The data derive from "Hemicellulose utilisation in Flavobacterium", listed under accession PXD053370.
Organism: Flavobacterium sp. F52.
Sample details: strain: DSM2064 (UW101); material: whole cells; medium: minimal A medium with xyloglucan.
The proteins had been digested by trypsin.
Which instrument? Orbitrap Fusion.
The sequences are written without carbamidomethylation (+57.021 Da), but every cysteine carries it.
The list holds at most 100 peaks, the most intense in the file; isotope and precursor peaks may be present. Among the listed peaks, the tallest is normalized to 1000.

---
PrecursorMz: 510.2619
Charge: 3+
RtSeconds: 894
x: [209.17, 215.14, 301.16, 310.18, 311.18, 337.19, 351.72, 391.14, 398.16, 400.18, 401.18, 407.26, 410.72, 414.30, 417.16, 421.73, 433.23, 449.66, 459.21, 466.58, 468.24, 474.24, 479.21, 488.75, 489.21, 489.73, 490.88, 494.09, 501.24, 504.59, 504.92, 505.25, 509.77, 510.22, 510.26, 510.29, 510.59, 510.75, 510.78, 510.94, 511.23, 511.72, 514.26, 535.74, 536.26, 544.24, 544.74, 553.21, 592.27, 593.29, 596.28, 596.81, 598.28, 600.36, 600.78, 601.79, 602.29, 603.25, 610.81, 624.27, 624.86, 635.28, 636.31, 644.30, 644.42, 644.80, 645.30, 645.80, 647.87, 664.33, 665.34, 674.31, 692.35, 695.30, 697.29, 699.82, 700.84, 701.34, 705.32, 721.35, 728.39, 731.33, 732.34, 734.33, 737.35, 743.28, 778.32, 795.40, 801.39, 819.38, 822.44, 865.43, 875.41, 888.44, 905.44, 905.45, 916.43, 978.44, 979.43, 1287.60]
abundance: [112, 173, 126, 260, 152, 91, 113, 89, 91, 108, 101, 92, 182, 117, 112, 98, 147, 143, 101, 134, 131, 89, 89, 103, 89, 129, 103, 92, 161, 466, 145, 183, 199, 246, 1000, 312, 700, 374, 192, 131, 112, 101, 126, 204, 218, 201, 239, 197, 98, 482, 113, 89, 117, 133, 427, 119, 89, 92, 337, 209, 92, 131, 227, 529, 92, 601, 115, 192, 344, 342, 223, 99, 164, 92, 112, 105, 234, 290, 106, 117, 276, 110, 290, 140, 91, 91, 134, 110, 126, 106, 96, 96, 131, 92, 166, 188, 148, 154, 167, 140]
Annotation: 310.18 -> y2, 536.26 -> y4, 593.29 -> y5, 664.33 -> y6, 801.39 -> y7, 916.43 -> y8, 544.24 -> y10++, 600.78 -> y11++, 1287.60 -> y12, 644.30 -> y12++, 700.84 -> y13++, 728.39 -> b7, 433.23 -> b8++, 535.74 -> y10-NH3++, 592.27 -> y11-NH3++, 635.28 -> y12-H2O++, 488.75 -> b10-NH3++, 504.59 -> parent-NH3+++, 510.26 -> parent+++, 400.18 -> IGND internal, 504.92 -> parent-NH3+++ iso1, 505.25 -> parent-NH3+++ iso2, 510.59 -> parent+++ iso1, 544.74 -> y10++ iso1, 644.80 -> y12++ iso1, 645.30 -> y12++ iso2, 665.34 -> y6 iso1, 701.34 -> y13++ iso1
Suggested sequence: KISIGNDHAGPEYK (firm)
Modifications: none; Share of listed intensity explained: 45%; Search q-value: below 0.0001; Neutral mass: 1527.764 Da